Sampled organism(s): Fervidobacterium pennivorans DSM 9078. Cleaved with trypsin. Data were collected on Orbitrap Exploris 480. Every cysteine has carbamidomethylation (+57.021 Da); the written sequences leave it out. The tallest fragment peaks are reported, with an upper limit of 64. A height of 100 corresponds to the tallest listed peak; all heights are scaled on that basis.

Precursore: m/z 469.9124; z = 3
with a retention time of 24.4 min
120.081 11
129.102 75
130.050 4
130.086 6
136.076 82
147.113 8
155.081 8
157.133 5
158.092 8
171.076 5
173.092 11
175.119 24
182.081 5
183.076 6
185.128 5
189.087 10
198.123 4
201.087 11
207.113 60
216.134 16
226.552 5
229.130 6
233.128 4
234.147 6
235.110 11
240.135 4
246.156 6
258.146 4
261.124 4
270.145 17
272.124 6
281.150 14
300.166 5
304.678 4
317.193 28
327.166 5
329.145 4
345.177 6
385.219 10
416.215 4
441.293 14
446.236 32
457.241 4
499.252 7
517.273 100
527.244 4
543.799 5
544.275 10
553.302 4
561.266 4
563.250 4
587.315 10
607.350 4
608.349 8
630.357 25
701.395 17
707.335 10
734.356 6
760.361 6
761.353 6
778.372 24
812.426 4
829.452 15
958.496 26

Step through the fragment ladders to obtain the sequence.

Precursor neutral mass is 1406.715 Da (m/z 469.9124, charge state 3+).

The y ions, taken from the C-terminus, build up from water plus a proton (19.018):
y1 175.119: +156.101 = R
y2 246.156: +71.037 = A
y3 317.193: +71.037 = A
y4 446.236: +129.043 = E
y5 517.273: +71.037 = A
y6 630.357: +113.084 = L/I
y7 701.395: +71.038 = A
y8 829.452: +128.057 = Q
y9 958.496: +129.044 = E
Last y ion to MH+: 449.23 = a gap of unknown composition

b series, read from the N-terminus, beginning at a proton (1.007):
b2 235.110: +234.103 = a gap that may be A + Y, or F + S, or H + P (this step gives no order)
b? 707.335: +472.225 = a gap of unknown composition
b? 778.372: +71.037 = A

The complement of y 958.496 lies 215.12 from b 235.110: a gap that may be K + S (this step gives no order)

Together the steps give [gap 234.103][gap 215.12]EQALAEAAR, with each open stretch written as its mass. Read L as L or I.

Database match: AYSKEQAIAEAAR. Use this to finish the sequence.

AY accounts for the 234.103 gap (calc. 234.100).
SK accounts for the 215.12 gap (calc. 215.127).
Total: 1406.715 Da calculated, 1406.715 Da from the precursor.

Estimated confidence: 0.99
Fragment annotation: 136.076 is imm Y | 157.133 is int. AI-CO | 158.092 is y1-NH3 | 173.092 is int. AE-CO | 175.119 is y1 | 183.076 is int. AE-H2O | 185.128 is int. AI | 198.123 is int. SK-H2O | 201.087 is int. AE | 207.113 is a2 | 216.134 is int. SK | 229.130 is y2-NH3 | 235.110 is b2 | 240.135 is int. KE-H2O | 246.156 is y2 | 258.146 is int. KE | 272.124 is int. AEA | 300.166 is y3-NH3 | 317.193 is y3 | 327.166 is int. SKE-H2O | 329.145 is int. EQA | 345.177 is int. SKE | 446.236 is y4 | 457.241 is int. KEQA | 517.273 is y5 | 543.799 is y10 2+ | 561.266 is b5-H2O | 587.315 is y11 2+ | 630.357 is y6 | 701.395 is y7 | 707.335 is b6 | 760.361 is b7-H2O | 761.353 is b7-NH3 | 778.372 is b7 | 812.426 is y8-NH3 | 829.452 is y8 | 958.496 is y9